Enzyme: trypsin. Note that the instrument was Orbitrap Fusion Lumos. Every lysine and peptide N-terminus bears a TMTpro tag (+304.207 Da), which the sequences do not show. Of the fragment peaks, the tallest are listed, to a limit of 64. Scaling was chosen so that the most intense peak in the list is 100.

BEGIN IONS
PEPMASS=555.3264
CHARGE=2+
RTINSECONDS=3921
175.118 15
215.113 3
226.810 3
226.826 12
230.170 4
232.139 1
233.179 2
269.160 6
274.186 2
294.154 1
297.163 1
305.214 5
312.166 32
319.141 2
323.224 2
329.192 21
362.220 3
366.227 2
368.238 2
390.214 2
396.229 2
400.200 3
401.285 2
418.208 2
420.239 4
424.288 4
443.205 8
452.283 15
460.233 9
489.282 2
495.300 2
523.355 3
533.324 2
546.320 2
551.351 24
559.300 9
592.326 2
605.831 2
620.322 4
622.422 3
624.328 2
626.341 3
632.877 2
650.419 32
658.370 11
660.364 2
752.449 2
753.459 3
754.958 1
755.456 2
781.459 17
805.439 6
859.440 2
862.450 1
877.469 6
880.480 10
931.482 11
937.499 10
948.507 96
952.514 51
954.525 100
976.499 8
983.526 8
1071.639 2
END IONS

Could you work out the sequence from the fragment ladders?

The neutral mass of the precursor (m/z 555.3264, 2+) is 1108.638 Da.

y-ion ladder, read starting at the C-terminus, from H2O plus a proton (19.018):
y1 175.118: +156.100 = R
y2 232.139: +57.021 = G
y3 329.192: +97.053 = P
y4 460.233: +131.041 = M
y5 559.300: +99.067 = V
y6 658.370: +99.070 = V
Difference between MH+ and the last y ion: 451.28 = F with the terminal +304.21

For the b series, read from the N-terminus and start from a proton (1.007):
b1 452.283: +451.276 = F with the terminal +304.21
b2 551.351: +99.068 = V
b3 650.419: +99.068 = V
b4 781.459: +131.040 = M
Last b ion to whole peptide (MH+, less water): 310.18 = a gap that this step does not resolve

Result: FVVMPGR, 1108.639 Da (calculated).

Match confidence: almost certain, 99%
Identified fragments: 175.118 -> y1, 232.139 -> y2, 329.192 -> y3, 460.233 -> y4, 559.300 -> y5, 658.370 -> y6, 452.283 -> b1, 551.351 -> b2, 650.419 -> b3, 781.459 -> b4, 215.113 -> y2-NH3, 312.166 -> y3-NH3, 443.205 -> y4-NH3, 424.288 -> a1, 523.355 -> a2, 622.422 -> a3, 753.459 -> a4, 546.320 -> precursor-H2O²⁺, 305.214 -> cleaved tag